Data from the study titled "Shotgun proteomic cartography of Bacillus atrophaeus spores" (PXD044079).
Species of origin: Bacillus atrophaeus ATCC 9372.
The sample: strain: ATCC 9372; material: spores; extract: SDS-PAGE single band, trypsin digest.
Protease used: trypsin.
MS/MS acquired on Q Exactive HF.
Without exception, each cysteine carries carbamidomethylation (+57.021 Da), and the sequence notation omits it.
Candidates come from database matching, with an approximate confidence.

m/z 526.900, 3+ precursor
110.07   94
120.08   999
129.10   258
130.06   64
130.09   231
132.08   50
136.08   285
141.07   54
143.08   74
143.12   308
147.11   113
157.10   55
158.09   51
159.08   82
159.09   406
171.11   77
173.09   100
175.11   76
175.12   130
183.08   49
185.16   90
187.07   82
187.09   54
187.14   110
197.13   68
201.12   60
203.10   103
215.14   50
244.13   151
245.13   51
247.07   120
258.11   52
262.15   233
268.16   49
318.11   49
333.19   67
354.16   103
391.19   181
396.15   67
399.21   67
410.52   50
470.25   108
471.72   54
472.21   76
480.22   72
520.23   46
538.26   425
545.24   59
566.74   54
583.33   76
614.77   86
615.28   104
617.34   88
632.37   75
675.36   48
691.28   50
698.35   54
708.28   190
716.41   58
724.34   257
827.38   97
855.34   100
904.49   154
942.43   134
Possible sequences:
1. KDEDGYFWFESR (prob. 99%)
Chemical formula: C73H95N17O23
Matched intensity: 46%
Backbone bonds with an ion: 8 of 11
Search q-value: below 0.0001
Protein: Acyl-coenzyme A synthetase (BATR1942_12515, A0ABM5LZX6)
Position in protein: 405-416
Organism: Bacillus atrophaeus
Measured neutral mass: 1577.678 Da
Order taken from the database: K1-D2, D4-Y6
Fragment ions: y1+ 175.12, y2+ 262.15, y3+ 391.19, y4+ 538.26, y5+ 724.34, b2+ 244.13, b3++ 187.09, b6+ 708.28, b7+ 855.34, y1-NH3+ 158.09, y2-NH3+ 245.13, y5-NH3++ 354.16, F immonium 120.08, Y immonium 136.08, W immonium 159.09
Probable second peptide in the scan: GIMDAFDEDIHSAR/3 at m/z 526.24, with b2+ 171.11, y3+ 333.19, y4+ 470.25, y6+ 698.35, y8+ 942.43